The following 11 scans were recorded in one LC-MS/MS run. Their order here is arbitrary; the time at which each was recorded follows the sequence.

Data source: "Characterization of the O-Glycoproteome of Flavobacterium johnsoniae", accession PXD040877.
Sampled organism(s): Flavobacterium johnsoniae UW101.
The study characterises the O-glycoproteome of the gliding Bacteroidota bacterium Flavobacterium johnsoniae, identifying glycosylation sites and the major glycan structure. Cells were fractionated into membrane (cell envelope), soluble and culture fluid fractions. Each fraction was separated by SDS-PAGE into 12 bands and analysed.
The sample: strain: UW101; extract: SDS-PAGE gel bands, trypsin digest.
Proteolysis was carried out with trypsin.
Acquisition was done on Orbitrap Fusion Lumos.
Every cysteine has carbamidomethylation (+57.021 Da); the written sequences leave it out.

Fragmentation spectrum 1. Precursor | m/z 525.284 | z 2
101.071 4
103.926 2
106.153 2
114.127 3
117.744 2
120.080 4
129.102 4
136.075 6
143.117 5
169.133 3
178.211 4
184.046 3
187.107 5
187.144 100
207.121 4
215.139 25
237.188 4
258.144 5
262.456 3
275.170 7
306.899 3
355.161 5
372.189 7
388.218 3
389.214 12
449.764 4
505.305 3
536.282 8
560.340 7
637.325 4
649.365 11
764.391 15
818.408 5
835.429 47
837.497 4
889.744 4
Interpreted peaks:
a2 187.144
y7 835.429
b2 215.139
y6 764.391
y3 389.214
y5 649.365
y4 536.282
y3-NH3 372.189
y2 275.170
y7-NH3 818.408
y2-NH3 258.144
Q immonium 101.071
F immonium 120.080
y1-H2O 129.102
Putative peptide: TLADLFNQK
Chance of being right: 99%
Retention time: 40.0 min

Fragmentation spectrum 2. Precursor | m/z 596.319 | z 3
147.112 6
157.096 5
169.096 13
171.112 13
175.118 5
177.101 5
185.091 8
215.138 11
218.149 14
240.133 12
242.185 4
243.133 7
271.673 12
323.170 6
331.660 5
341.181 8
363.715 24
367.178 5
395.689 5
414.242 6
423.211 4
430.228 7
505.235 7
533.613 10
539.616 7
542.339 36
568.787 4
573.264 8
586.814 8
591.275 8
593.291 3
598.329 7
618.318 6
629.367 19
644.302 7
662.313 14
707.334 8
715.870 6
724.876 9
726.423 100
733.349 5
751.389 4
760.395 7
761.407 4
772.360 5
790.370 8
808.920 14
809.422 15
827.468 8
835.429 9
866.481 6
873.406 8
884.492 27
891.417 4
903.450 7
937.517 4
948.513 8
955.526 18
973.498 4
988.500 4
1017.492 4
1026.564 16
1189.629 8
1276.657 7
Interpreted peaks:
y7 726.423
y5 542.339
y9 884.492
y7^2+ 363.715
y6 629.367
y10 955.526
y11 1026.564
y17^2+ 13C 809.422
y17^2+ 808.920
internal AP 169.096
b2 171.112
internal APA 240.133
y5^2+ 271.673
y18-H2O^2+ 835.429
y15^2+ 724.876
internal PAATSY 591.275
internal PAAT 341.181
internal PS 185.091
y8 827.468
y12 1189.629
y16^2+ 760.395
y17^3+ 539.616
y13 1276.657
b10 903.450
y8^2+ 414.242
y15-H2O^2+ 715.870
y1 147.112
y9-H2O 866.481
internal PS-CO 157.096
y10-H2O 937.517
y16-H2O^2+ 751.389
Putative peptide: VAPAATSYAAGTPSPAARK
Chance of being right: 99%
Retention time: 24.8 min

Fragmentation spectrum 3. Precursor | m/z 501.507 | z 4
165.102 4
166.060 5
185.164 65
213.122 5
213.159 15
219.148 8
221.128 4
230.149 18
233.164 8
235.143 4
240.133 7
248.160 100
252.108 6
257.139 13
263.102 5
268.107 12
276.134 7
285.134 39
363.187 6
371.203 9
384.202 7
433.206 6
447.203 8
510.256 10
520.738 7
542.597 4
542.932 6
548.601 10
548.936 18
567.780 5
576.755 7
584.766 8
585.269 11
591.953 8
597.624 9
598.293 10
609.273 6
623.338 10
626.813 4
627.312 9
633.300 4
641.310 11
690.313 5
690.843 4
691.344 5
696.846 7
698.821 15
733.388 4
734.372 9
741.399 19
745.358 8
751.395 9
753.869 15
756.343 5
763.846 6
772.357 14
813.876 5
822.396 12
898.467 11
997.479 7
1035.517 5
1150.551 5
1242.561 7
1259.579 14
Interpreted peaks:
y2 248.160
a2 185.164
internal FH 285.134
y13^3+ 13C 548.936
y2-H2O 230.149
b2 213.159
y12^2+ 753.869
internal FH-CO 257.139
y13^2+ 822.396
y7 898.467
y13^3+ 548.601
y5 623.338
y4 510.256
y6-NH3 734.372
y14^3+ 597.624
y6 751.395
y12-NH3^2+ 745.358
y11^2+ 696.846
internal VFH 384.202
internal FQ 276.134
y3 363.187
internal HN 252.108
y8 1035.517
internal FD 263.102
b11^2+ 13C 691.344
y9 1150.551
y6-H2O 733.388
b11^2+ 690.843
b10^2+ 626.813
Putative peptide: LVFHNNKDHFQLFDTK
Chance of being right: 99%
Retention time: 31.8 min

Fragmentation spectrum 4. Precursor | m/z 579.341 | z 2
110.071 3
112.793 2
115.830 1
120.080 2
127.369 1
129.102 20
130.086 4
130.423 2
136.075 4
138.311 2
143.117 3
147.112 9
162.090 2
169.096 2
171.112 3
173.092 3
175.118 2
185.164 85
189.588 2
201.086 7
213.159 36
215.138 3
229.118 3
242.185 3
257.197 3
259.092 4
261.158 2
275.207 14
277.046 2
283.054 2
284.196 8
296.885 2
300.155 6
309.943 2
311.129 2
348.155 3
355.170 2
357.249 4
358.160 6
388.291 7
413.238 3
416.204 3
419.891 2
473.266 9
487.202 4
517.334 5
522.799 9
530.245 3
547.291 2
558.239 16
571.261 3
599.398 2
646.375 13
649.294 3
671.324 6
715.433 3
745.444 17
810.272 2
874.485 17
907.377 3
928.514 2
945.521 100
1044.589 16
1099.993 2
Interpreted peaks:
y8 945.521
a2 185.164
b2 213.159
y1-H2O 129.102
y6 745.444
y7 874.485
y9 1044.589
y2 275.207
y5 646.375
y1 147.112
y8^2+ 473.266
y9^2+ 522.799
b3 284.196
internal AE 201.086
y3 388.291
internal EVE 358.160
internal VAE 300.155
y4 517.334
internal EE 259.092
y1-NH3 130.086
internal EVEE 487.202
b4 413.238
y2-H2O 257.197
internal EV 229.118
internal IK 242.185
internal VA-CO 143.117
internal AE-CO 173.092
internal VA 171.112
Putative peptide: IVAEVEEIKK
Chance of being right: 99%
Retention time: 26.1 min

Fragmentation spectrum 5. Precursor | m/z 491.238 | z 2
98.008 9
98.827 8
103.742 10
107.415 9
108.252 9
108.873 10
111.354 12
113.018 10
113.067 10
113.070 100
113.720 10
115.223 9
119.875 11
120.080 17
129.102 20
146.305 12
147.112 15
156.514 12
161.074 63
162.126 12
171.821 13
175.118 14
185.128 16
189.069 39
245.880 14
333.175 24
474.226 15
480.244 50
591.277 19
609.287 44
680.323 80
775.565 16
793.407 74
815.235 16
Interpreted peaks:
y6 680.323
y7 793.407
a2 161.074
y4 480.244
y5 609.287
b2 189.069
y3 333.175
y1-H2O 129.102
y5-H2O 591.277
F immonium 120.080
internal LA 185.128
y1 147.112
Putative peptide: GMLAEFGEK
Chance of being right: 99%
Retention time: 34.3 min

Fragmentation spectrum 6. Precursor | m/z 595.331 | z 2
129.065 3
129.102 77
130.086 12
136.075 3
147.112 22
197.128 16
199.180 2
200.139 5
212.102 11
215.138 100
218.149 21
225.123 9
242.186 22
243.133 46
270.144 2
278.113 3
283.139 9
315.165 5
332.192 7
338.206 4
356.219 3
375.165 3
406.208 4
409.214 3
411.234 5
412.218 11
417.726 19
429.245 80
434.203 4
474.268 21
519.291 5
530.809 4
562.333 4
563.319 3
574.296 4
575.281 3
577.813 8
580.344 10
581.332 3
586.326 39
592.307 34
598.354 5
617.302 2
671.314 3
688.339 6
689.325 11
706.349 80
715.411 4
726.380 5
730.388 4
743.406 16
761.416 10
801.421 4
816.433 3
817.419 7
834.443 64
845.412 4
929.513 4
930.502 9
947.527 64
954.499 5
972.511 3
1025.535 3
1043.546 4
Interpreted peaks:
a2 215.138
y4 429.245
y6 706.349
y1-H2O 129.102
y8 947.527
y7 834.443
b2 243.133
precursor-H2O^2+ 586.326
y5 592.307
y1 147.112
internal LK 242.186
y2 218.149
y8^2+ 474.268
y7^2+ 417.726
b6-H2O 743.406
y1-NH3 130.086
y4-NH3 412.218
internal PN 212.102
y6-NH3 689.325
b6 761.416
b5-H2O 580.344
b2-H2O 225.123
internal PNA 283.139
y8-NH3 930.502
y7-NH3 817.419
y3 332.192
y4-H2O 411.234
b5 598.354
b8-H2O 954.499
y3-NH3 315.165
y2-H2O 200.139
internal LKNY 519.291
b3-H2O 338.206
b9 1043.546
internal KNY 406.208
y9^2+ 530.809
internal NYP 375.165
internal NY 278.113
b3 356.219
b9-H2O 1025.535
b8 972.511
Y immonium 136.075
y7-NH3^2+ 409.214
b5-NH3 581.332
y5-NH3 575.281
Putative peptide: EILKNYPNAK
Chance of being right: 99%
Retention time: 24.0 min

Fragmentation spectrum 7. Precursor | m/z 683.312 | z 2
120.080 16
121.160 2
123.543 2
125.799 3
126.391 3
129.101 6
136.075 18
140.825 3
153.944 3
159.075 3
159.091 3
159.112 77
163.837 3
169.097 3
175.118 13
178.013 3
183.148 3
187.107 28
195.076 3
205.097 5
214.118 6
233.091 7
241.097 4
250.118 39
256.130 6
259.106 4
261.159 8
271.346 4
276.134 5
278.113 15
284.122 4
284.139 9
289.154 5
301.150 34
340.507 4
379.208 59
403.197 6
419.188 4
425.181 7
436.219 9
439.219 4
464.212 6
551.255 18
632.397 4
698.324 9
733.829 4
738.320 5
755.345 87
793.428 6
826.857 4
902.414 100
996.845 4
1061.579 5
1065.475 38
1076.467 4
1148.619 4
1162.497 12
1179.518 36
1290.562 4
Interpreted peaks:
y8 902.414
y7 755.345
a2 159.112
y3 379.208
internal NY-CO 250.118
y9 1065.475
y10 1179.518
b3 301.150
b2 187.107
Y immonium 136.075
y5 551.255
F immonium 120.080
internal NY 278.113
y1 175.118
y10-NH3 1162.497
a4 436.219
y6 698.324
internal NYF 425.181
b4 464.212
internal VN 214.118
y7-NH3 738.320
internal FG 205.097
b3-NH3 284.122
b2-H2O 169.097
Putative peptide: SVNYFGFGDGFR
Chance of being right: 99%
Retention time: 44.2 min

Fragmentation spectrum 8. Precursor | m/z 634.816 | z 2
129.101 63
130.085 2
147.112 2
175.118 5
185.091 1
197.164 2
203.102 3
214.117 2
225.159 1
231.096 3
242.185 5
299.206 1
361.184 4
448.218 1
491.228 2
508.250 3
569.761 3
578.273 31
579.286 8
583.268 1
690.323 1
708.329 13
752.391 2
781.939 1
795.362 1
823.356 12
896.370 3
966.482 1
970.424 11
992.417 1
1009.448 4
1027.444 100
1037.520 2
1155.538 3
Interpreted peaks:
y9 1027.444
y10^2+ 578.273
y6 708.329
y7 823.356
y8 970.424
y5 579.286
b2 242.185
y1 175.118
y3 361.184
y10 1155.538
y10-NH3^2+ 569.761
y4 508.250
y4-NH3 491.228
b3 299.206
internal KGFD 448.218
b2-NH3 225.159
y6-H2O 690.323
Putative peptide: IKGFDEAFGER
Chance of being right: 99%
Retention time: 31.1 min

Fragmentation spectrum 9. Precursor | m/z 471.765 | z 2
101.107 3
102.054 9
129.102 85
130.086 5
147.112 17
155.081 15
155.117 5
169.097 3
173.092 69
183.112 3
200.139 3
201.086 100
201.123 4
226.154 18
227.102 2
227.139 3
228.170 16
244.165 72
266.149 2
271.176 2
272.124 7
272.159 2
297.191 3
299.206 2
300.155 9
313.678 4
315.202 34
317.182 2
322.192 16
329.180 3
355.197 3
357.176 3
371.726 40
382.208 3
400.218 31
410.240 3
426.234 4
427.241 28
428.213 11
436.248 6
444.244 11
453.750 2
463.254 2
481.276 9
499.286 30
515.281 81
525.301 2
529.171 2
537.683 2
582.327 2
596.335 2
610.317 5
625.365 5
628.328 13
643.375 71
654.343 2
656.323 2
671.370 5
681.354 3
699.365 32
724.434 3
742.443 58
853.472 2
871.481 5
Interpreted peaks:
b2 201.086
y1-H2O 129.102
y5 515.281
y2 244.165
y6 643.375
a2 173.092
y7 742.443
y7^2+ 371.726
y3 315.202
b7 699.365
internal KAEA 400.218
b5 499.286
y8-H2O^2+ 427.241
y2-H2O 226.154
y1 147.112
internal VK 228.170
y6^2+ 322.192
b6 628.328
y4 444.244
b3 300.155
b5-H2O 481.276
E immonium 102.054
internal AEA 272.124
y8^2+ 436.248
b6-H2O 610.317
y8 871.481
a7 671.370
y1-NH3 130.086
y6-H2O 625.365
y6-NH3^2+ 313.678
y4-H2O 426.234
internal KAE 329.180
y3-H2O 297.191
b4-H2O 410.240
b7-H2O 681.354
y2-NH3 227.139
y7-H2O 724.434
internal AP 169.097
K immonium 101.107
internal KA 200.139
y8-H2O 853.472
internal VKA 299.206
precursor-NH3^2+ 463.254
a3 272.159
Putative peptide: AEVKAEAPK
Chance of being right: 99%
Retention time: 18.6 min

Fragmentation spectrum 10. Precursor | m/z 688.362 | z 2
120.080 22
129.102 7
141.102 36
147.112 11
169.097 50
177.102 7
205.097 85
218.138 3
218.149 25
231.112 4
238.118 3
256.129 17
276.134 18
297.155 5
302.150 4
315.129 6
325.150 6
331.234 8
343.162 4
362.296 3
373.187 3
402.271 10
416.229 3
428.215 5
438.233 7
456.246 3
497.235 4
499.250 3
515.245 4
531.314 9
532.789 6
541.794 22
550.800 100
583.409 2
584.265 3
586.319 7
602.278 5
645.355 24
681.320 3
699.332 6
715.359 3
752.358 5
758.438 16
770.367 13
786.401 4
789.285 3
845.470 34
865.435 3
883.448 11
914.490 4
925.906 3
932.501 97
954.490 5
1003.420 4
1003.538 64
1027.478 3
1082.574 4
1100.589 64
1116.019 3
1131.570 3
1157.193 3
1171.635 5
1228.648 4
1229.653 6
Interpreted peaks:
y11^2+ 550.800
y9 932.501
b2 205.097
y11 1100.589
y10 1003.538
internal AP 169.097
internal AP-CO 141.102
y8 845.470
y2 218.149
y6 645.355
y11-H2O^2+ 541.794
F immonium 120.080
b3 276.134
internal PAS 256.129
y7 758.438
y1 147.112
y4 402.271
y5 531.314
y3 331.234
a2 177.102
y1-H2O 129.102
y12^2+ 586.319
internal NEA 315.129
y13 13C 1229.653
internal INEA 428.215
internal GAPA 297.155
y12 1171.635
y13 1228.648
internal PASS 343.162
y9-H2O 914.490
y11-H2O 1082.574
internal PAS-H2O 238.118
internal PASSI 456.246
b4 373.187
b11-H2O 1027.478
Putative peptide: FGAPASSINEAIAK
Chance of being right: 99%
Retention time: 34.3 min

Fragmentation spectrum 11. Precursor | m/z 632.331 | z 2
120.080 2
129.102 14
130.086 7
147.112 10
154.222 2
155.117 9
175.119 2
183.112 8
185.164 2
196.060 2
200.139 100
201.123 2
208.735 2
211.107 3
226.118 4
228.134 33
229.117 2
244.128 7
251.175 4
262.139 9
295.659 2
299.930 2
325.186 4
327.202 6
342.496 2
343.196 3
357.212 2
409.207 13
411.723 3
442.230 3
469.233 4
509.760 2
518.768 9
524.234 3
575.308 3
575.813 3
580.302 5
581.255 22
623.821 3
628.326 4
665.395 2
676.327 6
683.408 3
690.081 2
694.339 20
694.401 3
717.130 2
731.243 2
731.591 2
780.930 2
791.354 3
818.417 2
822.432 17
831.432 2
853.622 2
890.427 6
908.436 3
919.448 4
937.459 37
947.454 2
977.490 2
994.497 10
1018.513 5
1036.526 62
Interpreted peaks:
a2 200.139
y9 1036.526
y8 937.459
b2 228.134
y5 581.255
y6 694.339
y7 822.432
y1-H2O 129.102
y3 409.207
y1 147.112
y9^2+ 518.768
y2 262.139
y2-H2O 244.128
y1-NH3 130.086
b3 327.202
y6-H2O 676.327
y9-H2O 1018.513
y8-H2O 919.448
y8^2+ 469.233
internal VDK 343.196
b6 683.408
y4 524.234
precursor-NH3^2+ 623.821
b4 442.230
b2-NH3 211.107
y10^2+ 13C 575.813
y10^2+ 575.308
y7^2+ 411.723
y9-H2O^2+ 509.760
internal DKI 357.212
b6-H2O 665.395
F immonium 120.080
Putative peptide: NIVDKIGDFDK
Chance of being right: 99%
Retention time: 34.2 min